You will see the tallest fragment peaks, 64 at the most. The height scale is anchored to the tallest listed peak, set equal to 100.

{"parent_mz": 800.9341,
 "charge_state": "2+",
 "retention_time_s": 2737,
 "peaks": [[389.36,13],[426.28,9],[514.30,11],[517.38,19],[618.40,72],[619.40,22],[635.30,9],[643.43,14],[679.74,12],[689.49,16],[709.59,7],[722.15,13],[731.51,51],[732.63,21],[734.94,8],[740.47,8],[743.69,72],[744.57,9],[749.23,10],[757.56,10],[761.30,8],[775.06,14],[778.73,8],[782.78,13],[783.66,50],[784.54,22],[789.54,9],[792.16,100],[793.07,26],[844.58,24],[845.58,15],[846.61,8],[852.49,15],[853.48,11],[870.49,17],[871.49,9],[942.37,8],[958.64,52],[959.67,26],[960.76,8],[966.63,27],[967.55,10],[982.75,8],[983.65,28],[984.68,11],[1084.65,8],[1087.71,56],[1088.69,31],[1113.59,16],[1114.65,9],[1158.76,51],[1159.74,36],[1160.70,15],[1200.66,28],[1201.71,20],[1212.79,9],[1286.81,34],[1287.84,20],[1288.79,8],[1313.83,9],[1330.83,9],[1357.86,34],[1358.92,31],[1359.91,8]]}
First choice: DKAQAENLLTQTLR
Confidence in the match: firm
Modifications: none; Precursor error: -2.7 ppm; Matched intensity: 72%; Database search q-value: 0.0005; Neutral mass: 1599.854 Da
Explained peaks:
389.36 → y3
517.38 → y4
618.40 → y5
731.51 → y6
844.58 → y7
958.64 → y8
1087.71 → y9
1158.76 → y10
1286.81 → y11
1357.86 → y12
679.74 → y12++
743.69 → y13++
514.30 → b5
643.43 → b6
757.56 → b7
870.49 → b8
983.65 → b9
1084.65 → b10
1212.79 → b11
1313.83 → b12
426.28 → b4-NH3
740.47 → b7-NH3
852.49 → b8-H2O
966.63 → b9-NH3
792.16 → p-H2O++
619.40 → y5 isotope
732.63 → y6 isotope
845.58 → y7 isotope
871.49 → b8 isotope
959.67 → y8 isotope
967.55 → b9-NH3 isotope
984.68 → b9 isotope
1088.69 → y9 isotope
1159.74 → y10 isotope
1287.84 → y11 isotope
1358.92 → y12 isotope

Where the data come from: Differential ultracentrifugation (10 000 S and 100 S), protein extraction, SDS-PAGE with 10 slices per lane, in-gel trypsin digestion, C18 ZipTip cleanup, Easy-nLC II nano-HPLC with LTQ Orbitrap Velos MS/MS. Sample conditions: run type: fraction series; organism: Methanosaeta and Candidatus Velamenicoccus archaeovorus (enrichment culture); material: cells; medium: methanogenic medium with limonene as carbon source; fraction: gel slice 10. Proteolysis: trypsin. Fragmentation by CID; spectra measured on LTQ Orbitrap Velos. MS2 resolution: low (0.5 m/z tolerance).